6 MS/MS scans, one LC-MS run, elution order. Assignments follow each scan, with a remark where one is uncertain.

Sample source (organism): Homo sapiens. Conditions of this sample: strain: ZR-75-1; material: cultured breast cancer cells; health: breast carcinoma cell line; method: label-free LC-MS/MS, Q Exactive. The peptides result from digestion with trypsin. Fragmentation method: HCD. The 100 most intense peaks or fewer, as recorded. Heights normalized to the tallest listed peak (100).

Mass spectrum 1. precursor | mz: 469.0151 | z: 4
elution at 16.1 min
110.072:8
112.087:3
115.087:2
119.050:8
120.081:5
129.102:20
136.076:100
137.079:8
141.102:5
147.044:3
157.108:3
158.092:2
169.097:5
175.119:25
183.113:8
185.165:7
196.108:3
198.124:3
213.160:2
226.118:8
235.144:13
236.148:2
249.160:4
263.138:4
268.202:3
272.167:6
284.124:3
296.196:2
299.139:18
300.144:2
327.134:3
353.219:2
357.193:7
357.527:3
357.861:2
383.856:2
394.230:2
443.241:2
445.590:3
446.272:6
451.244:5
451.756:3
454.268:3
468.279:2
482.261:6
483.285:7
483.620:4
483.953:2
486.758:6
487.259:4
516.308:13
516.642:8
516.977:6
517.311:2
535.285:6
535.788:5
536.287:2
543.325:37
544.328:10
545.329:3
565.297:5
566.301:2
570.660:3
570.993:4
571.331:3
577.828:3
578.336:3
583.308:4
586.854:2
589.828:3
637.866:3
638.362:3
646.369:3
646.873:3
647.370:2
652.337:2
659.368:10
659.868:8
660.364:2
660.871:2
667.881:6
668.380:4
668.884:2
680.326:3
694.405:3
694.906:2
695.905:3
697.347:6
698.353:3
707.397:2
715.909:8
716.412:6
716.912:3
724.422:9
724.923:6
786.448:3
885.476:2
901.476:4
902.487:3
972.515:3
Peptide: YYVLYIRPSHIHRR - very high, 99%
Formula: C88H133N27O19; Explained intensity: 55%; From protein: Arpin (ARPIN, Q7Z6K5); Species: Homo sapiens; Neutral mass: 1872.031 Da
Annotation: 175.12 y1, 451.76 y7^2, 667.88 y10^2, 445.59 y10^3, 724.42 y11^2, 483.29 y11^3, 516.31 y12^3, 570.66 y13^3, 327.13 b2, 157.11 y1-H2O, 158.09 y1-NH3, 885.48 y7-NH3, 443.24 y7-NH3^2, 659.37 y10-NH3^2, 715.91 y11-NH3^2, 299.14 a2, 185.17 int(VL-CO), 213.16 int(VL), 235.14 int(YV-CO), 263.14 int(YV), 110.07 immonium H, 112.09 immonium R-NH3, 136.08 immonium Y, 137.08 immonium Y M+1, 236.15 int(YV-CO) M+1, 300.14 a2 M+1, 483.62 y11^3 M+1, 483.95 y11^3 M+2, 516.64 y12^3 M+1, 516.98 y12^3 M+2, 517.31 y12^3 M+3, 570.99 y13^3 M+1, 571.33 y13^3 M+2, 659.87 y10-NH3^2 M+1, 660.36 y10-NH3^2 M+2, 660.87 y10-NH3^2 M+3, 668.38 y10^2 M+1, 668.88 y10^2 M+2, 716.41 y11-NH3^2 M+1, 716.91 y11-NH3^2 M+2, 724.92 y11^2 M+1

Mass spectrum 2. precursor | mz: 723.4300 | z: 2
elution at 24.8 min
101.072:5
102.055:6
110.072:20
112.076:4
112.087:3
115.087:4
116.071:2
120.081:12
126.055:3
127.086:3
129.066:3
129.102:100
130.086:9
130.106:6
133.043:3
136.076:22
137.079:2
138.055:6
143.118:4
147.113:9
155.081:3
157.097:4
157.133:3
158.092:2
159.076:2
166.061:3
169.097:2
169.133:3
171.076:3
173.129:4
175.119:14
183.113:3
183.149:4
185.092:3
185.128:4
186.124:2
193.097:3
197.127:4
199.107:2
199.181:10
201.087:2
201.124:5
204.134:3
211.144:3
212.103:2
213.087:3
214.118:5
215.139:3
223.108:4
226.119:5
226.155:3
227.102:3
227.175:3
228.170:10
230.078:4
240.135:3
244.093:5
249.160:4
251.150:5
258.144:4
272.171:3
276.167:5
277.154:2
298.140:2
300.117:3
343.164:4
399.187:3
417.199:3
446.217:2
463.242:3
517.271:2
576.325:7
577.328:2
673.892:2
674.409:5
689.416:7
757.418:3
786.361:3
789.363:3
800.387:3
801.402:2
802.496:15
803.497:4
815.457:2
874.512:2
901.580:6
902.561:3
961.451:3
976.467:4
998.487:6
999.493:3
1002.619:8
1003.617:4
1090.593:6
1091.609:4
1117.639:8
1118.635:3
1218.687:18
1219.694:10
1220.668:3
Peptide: VKTDTVLILC(cam)RK - very high, 99%
Formula: C63H116N18O18S; Explained intensity: 43%; From protein: Calcyclin-binding protein (CACYBP, Q9HB71); Species: Homo sapiens; Neutral mass: 1444.845 Da
Annotation: 147.11 y1, 463.24 y3, 576.33 y4, 689.42 y5, 802.50 y6, 901.58 y7, 1002.62 y8, 1117.64 y9, 1218.69 y10, 673.89 y11^2, 228.17 b2, 129.10 y1-H2O, 130.09 y1-NH3, 446.22 y3-NH3, 211.14 b2-NH3, 417.20 int(TDTV), 112.09 immonium R-NH3, 133.04 immonium C(cam), 130.11 y1-H2O M+1, 577.33 y4 M+1, 803.50 y6 M+1, 1003.62 y8 M+1, 1118.64 y9 M+1, 1219.69 y10 M+1

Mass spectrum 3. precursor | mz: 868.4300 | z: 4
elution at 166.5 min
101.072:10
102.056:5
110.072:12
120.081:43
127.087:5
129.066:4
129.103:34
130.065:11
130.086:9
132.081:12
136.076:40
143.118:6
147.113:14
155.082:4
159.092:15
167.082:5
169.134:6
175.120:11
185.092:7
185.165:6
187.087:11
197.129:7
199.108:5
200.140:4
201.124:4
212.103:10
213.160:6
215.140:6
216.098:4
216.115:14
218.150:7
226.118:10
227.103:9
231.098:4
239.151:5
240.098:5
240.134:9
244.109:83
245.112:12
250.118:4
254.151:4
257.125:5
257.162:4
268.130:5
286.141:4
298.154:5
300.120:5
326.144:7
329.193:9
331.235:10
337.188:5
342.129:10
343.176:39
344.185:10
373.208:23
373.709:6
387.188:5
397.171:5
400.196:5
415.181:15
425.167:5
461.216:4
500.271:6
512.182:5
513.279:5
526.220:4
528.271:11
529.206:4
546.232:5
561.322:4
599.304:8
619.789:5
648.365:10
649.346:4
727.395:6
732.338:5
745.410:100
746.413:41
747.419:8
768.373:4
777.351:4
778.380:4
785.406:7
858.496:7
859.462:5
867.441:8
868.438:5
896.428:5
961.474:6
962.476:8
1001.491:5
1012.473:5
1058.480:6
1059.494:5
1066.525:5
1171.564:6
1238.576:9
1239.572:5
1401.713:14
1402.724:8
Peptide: GWVLGPNNYYSFASQQQKPEDTTIPSTELAK via the M+1 peak - high, 90%
Formula: C156H233N39O51; Explained intensity: 70%; From protein: 26S proteasome non-ATPase regulatory subunit 8 (PSMD8, P48556); Species: Homo sapiens; Neutral mass: 3469.691 Da (M+1 peak)
Annotation: 147.11 y1, 218.15 y2, 331.24 y3, 561.32 y5, 745.41 y7, 373.21 y7^2, 858.50 y8, 1401.71 y13, 244.11 b2, 343.18 b3, 513.28 b5, 1001.49 b9, 129.10 y1-H2O, 130.09 y1-NH3, 200.14 y2-H2O, 201.12 y2-NH3, 727.40 y7-H2O, 216.12 a2, 127.09 int(GP-CO), 155.08 int(GP), 167.08 int(PS-H2O), 185.09 int(PS), 185.17 int(VL-CO), 197.13 int(TI-H2O), 199.11 int(PE-CO), 212.10 int(PN), 213.16 int(VL), 215.14 int(TI), 216.10 int(SQ), 227.10 int(PE), 231.10 int(TE), 257.13 int(QQ), 257.16 int(QK), 268.13 int(PST-H2O), 286.14 int(PST), 326.14 int(PNN), 342.13 int(PED), 344.19 int(TEL), 415.18 int(PSTE), 528.27 int(PSTEL), 599.30 int(PSTELA), 101.07 immonium Q, 102.06 immonium E, 120.08 immonium F, 136.08 immonium Y, 159.09 immonium W, 245.11 b2 M+1, 373.71 y7^2 M+1, 746.41 y7 M+1, 747.42 y7 M+2, 1402.72 y13 M+1

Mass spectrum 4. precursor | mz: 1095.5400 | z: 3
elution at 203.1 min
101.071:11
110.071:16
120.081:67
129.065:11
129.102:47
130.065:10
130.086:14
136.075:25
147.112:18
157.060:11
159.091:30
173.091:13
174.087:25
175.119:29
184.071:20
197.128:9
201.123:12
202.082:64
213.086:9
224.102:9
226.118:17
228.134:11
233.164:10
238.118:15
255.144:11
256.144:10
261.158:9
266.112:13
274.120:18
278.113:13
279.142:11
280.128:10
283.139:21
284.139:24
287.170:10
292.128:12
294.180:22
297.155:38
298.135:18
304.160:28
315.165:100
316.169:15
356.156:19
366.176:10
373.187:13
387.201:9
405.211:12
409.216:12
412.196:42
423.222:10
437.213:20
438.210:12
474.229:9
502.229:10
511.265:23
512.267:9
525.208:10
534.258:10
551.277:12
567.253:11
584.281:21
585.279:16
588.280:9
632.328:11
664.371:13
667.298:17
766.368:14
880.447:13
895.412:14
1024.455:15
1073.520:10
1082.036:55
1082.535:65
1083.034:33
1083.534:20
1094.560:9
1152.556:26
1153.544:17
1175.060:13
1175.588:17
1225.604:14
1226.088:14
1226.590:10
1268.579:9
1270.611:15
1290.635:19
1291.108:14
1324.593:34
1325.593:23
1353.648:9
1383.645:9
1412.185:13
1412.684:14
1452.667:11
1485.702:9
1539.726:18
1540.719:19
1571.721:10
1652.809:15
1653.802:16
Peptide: NSLFGSVETWPWQVLSKGDKEEVAYEER via the M+1 peak - high, 90%
Formula: C148H219N37O48; Explained intensity: 60%; From protein: Heme-binding protein 1 (HEBP1, Q9NRV9); Species: Homo sapiens; Neutral mass: 3283.598 Da (M+1 peak)
Annotation: 175.12 y1, 304.16 y2, 667.30 y5, 766.37 y6, 895.41 y7, 1024.46 y8, 1152.56 y9, 1324.59 y11, 1539.73 y13, 1652.81 y14, 1082.04 y18^2, 1225.60 y20^2, 202.08 b2, 315.17 b3, 1073.52 y18-NH3^2, 184.07 b2-H2O, 297.16 b3-H2O, 298.14 b3-NH3, 502.23 b5-NH3, 588.28 b6-H2O, 174.09 a2, 287.17 a3, 201.12 int(SL), 228.13 int(QV), 233.16 int(LF-CO), 256.14 int(WP-CO), 261.16 int(LF), 274.12 int(FGS-H2O), 284.14 int(WP), 292.13 int(FGS), 405.21 int(SLFG), 412.20 int(PWQ), 511.27 int(PWQV), 101.07 immonium Q, 120.08 immonium F, 136.08 immonium Y, 159.09 immonium W, 316.17 b3 M+1, 512.27 int(PWQV) M+1, 1082.54 y18^2 M+1, 1083.03 y18^2 M+2, 1083.53 y18^2 M+3, 1325.59 y11 M+1, 1540.72 y13 M+1, 1653.80 y14 M+1

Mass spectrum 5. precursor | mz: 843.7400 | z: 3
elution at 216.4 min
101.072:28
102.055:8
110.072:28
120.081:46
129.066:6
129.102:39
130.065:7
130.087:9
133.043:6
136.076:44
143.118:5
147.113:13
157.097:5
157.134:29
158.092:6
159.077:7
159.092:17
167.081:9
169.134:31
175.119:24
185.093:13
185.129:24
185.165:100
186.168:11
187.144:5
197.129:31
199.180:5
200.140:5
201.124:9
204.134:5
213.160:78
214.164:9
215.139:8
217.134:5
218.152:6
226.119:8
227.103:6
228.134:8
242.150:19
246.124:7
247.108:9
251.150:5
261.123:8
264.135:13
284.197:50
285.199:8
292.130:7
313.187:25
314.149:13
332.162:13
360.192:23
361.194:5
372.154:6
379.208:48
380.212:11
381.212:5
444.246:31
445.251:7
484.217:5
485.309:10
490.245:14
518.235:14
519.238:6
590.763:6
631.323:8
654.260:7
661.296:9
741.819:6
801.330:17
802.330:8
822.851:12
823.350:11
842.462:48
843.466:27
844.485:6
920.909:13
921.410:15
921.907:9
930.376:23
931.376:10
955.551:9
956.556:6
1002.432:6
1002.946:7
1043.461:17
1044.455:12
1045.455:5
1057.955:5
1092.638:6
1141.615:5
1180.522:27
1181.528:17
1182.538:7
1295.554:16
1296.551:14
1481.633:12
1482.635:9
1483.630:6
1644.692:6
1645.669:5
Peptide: VIALQYPVYWDHLEFC(cam)DGFR via the M+1 peak - high, 85%
Formula: C120H166N28O31S; Explained intensity: 69%; From protein: Maspardin (SPG21, Q9NZD8); Species: Homo sapiens; Neutral mass: 2528.198 Da (M+1 peak)
Annotation: 175.12 y1, 379.21 y3, 654.26 y5, 801.33 y6, 930.38 y7, 1043.46 y8, 1180.52 y9, 590.76 y9^2, 1295.55 y10, 1481.63 y11, 1644.69 y12, 822.85 y12^2, 920.91 y14^2, 1002.43 y15^2, 213.16 b2, 284.20 b3, 158.09 y1-NH3, 1057.96 y16-NH3^2, 185.17 a2, 157.13 int(IA-CO), 169.13 int(PV-CO), 185.13 int(IA), 197.13 int(PV), 242.15 int(LQ), 251.15 int(HL), 261.12 int(YP), 264.14 int(QY-CO), 292.13 int(QY), 313.19 int(ALQ), 360.19 int(YPV), 661.30 int(PVYWD), 101.07 immonium Q, 102.06 immonium E, 110.07 immonium H, 120.08 immonium F, 133.04 immonium C(cam), 136.08 immonium Y, 159.09 immonium W, 186.17 a2 M+1, 214.16 b2 M+1, 285.20 b3 M+1, 361.19 int(YPV) M+1, 380.21 y3 M+1, 381.21 y3 M+2, 802.33 y6 M+1, 823.35 y12^2 M+1, 921.41 y14^2 M+1, 921.91 y14^2 M+2, 931.38 y7 M+1, 1181.53 y9 M+1, 1182.54 y9 M+2, 1296.55 y10 M+1, 1482.64 y11 M+1, 1483.63 y11 M+2

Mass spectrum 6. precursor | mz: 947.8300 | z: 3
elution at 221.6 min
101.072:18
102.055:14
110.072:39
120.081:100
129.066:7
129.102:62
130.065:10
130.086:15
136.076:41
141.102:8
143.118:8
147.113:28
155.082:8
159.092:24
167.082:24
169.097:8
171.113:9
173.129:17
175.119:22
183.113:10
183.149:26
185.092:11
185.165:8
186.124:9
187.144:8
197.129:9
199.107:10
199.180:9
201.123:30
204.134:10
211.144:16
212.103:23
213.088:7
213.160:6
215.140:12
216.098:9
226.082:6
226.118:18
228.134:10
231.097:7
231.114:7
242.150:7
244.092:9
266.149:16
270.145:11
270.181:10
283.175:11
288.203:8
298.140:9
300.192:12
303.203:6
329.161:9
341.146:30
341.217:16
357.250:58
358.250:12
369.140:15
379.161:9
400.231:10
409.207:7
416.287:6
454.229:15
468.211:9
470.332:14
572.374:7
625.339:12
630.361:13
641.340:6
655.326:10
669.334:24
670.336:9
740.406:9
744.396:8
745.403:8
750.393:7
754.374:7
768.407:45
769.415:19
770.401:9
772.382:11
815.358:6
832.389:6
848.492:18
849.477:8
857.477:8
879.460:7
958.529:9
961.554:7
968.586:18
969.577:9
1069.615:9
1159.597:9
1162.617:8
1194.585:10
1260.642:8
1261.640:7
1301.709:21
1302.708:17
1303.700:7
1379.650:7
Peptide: ISSLMHVPPSLFTEPNEISQYLPIK via the M+1 peak - moderate, 80% or ISSLMHVPPSLFTEPN(deam)EISQYLPIK - very low, 10%
From protein: TIP41-like protein (TIPRL, O75663); Species: Homo sapiens; Neutral mass: 2840.468 Da (M+1 peak)
Annotation, taking the likeliest candidate: 147.11 y1, 357.25 y3, 470.33 y4, 848.49 y7, 961.55 y8, 1301.71 y11, 201.12 b2, 669.33 b6, 768.41 b7, 1162.62 b11, 770.40 b14^2, 129.10 y1-H2O, 130.09 y1-NH3, 183.11 b2-H2O, 270.15 b3-H2O, 750.39 b7-H2O, 173.13 a2, 641.34 a6, 341.15 int(EPN), 379.16 int(SQY), 454.23 int(PNEI), 101.07 immonium Q, 102.06 immonium E, 110.07 immonium H, 120.08 immonium F, 136.08 immonium Y, 358.25 y3 M+1, 670.34 b6 M+1, 769.42 b7 M+1, 1302.71 y11 M+1